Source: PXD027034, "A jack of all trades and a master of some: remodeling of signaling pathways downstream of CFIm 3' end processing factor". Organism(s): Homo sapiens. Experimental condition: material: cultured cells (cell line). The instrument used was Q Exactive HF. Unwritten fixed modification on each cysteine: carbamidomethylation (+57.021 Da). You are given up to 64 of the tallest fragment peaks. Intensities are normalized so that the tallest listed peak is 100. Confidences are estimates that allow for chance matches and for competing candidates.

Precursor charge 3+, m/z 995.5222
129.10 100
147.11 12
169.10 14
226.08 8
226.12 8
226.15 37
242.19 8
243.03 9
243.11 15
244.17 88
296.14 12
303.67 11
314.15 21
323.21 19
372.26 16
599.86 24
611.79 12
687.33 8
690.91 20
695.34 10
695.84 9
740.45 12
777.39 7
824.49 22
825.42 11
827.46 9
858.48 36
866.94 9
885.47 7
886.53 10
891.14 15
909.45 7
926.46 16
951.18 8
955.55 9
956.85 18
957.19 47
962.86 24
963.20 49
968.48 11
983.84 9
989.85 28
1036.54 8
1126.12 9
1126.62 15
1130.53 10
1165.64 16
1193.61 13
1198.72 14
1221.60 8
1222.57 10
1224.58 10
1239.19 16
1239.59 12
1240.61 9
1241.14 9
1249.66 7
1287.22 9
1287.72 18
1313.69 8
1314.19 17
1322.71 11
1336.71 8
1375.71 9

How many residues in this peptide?
It contains 28 residues.

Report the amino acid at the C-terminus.
Lysine, K.

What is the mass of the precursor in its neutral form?
Neutral mass: 2983.545 Da; formula: (m/z − 1.00728) × 3.

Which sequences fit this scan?
QNAPPKGTDTQTPAVLS[Phospho]PSKTQATLKPK
Probability: 0.99
Other contenders: none

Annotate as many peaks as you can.
y1-H2O 129.10
y1 147.11
internal AP 169.10
b2-NH3 226.08
y2-H2O 226.15
internal LK 242.19
b2 243.11
y2 244.17
b3-H2O 296.14
b3 314.15
internal PPK 323.21
y3 372.26
y11 2+ 599.86
b12-NH3 2+ 611.79
y13-H3PO4 2+ 690.91
b14-H2O 2+ 695.34
b14-NH3 2+ 695.84
y14-H3PO4 2+ 740.45
b8-NH3 777.39
y16-H3PO4 2+ 824.49
y8 886.53
y25 3+ 891.14
b9 909.45
prec-H3PO4 3+ 962.86
prec-H3PO4 3+ isotope 963.20
prec-NH3 3+ 989.85
y22-H3PO4 2+ 1126.12
y22-H3PO4 2+ isotope 1126.62
y11 1198.72
b12-H2O 1221.60
b12-NH3 1222.57
b12 1239.59
y25-H3PO4 2+ 1287.22
y25-H3PO4 2+ isotope 1287.72